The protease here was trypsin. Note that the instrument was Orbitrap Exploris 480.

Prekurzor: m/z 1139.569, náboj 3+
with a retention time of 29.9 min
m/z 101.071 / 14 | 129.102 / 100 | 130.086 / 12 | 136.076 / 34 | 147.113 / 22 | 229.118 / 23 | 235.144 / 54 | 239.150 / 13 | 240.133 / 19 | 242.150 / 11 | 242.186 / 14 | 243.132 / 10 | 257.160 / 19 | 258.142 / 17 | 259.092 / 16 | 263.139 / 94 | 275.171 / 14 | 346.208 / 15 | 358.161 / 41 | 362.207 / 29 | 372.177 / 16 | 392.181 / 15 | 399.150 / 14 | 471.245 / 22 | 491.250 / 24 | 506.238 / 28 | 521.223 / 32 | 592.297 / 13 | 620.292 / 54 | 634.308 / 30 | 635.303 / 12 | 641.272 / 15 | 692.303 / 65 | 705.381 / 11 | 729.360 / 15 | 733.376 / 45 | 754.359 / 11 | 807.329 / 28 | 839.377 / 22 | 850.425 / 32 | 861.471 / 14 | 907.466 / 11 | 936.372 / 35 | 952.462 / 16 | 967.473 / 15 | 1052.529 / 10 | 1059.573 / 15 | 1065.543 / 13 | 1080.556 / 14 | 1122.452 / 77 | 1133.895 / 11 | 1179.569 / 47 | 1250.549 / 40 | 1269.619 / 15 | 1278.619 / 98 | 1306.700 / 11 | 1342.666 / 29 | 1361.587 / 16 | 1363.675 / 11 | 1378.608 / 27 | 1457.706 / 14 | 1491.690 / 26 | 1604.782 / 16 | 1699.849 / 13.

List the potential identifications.
VYVEELKPTPEGDLEILLQKWEN[+0.9840]GEC[+57.0215]AQK (high, 99%)

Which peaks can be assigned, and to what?
| m/z | ion |
|---|---|
| 101.071 | immonium Q |
| 129.102 | y1-H2O |
| 130.086 | y1-NH3 |
| 136.076 | immonium Y |
| 147.113 | y1 |
| 229.118 | int VE |
| 235.144 | a2 |
| 242.150 | int LQ |
| 242.186 | int LK |
| 243.132 | int EL |
| 257.160 | y2-H2O |
| 258.142 | y2-NH3 |
| 259.092 | int EE |
| 263.139 | b2 |
| 275.171 | y2 |
| 346.208 | y3 |
| 358.161 | int VEE |
| 362.207 | b3 |
| 372.177 | int EEL |
| 392.181 | int YVE |
| 399.150 | int PEGD |
| 471.245 | int VEEL |
| 491.250 | b4 |
| 506.238 | y4 |
| 521.223 | int YVEE |
| 592.297 | a5 |
| 620.292 | b5 |
| 692.303 | y6 |
| 705.381 | a6 |
| 729.360 | b13++ |
| 733.376 | b6 |
| 807.329 | y7 |
| 850.425 | b15++ |
| 861.471 | b7 |
| 936.372 | y8 |
| 1059.573 | b9 |
| 1122.452 | y9 |
| 1133.895 | precursor-NH3+++ |
| 1179.569 | y20++ |
| 1250.549 | y10 |
| 1269.619 | y22-H2O++ |
| 1278.619 | y22++ |
| 1361.587 | y11-NH3 |
| 1378.608 | y11 |
| 1457.706 | b13 |
| 1491.690 | y12 |
| 1604.782 | y13 |
| 1699.849 | b15 |

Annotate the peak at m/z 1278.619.
The peak at m/z 1278.619 belongs to y22++, i.e. the last 22 residues (PTPEGDLEILLQKWENGECAQK), charge 2+.

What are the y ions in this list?
y1, y2, y3, y4, y6, y7, y8, y9, y10, y11, y12, y13, y20 and y22.

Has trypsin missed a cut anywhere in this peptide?
Yes; the enzyme missed 1, after K20.

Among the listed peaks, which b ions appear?
b2, b3, b4, b5, b6, b7, b9, b13 and b15.